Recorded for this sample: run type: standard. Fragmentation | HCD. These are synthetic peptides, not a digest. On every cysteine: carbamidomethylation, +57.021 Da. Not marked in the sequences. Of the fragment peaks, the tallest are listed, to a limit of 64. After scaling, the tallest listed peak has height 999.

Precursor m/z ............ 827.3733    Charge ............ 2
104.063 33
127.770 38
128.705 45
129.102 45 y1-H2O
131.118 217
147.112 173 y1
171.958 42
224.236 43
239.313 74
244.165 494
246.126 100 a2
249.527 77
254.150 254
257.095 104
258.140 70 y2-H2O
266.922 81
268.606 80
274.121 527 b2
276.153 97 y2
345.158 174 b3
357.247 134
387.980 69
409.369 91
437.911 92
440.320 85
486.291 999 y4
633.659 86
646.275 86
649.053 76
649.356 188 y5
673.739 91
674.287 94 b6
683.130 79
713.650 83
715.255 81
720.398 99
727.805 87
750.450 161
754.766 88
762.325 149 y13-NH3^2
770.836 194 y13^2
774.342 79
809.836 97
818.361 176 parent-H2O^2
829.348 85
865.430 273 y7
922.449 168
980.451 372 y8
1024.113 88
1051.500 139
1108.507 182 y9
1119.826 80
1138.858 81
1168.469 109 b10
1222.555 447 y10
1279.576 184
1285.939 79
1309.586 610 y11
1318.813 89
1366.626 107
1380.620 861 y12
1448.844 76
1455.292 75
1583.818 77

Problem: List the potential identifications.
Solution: LCASNQDSEYPLEK, 99%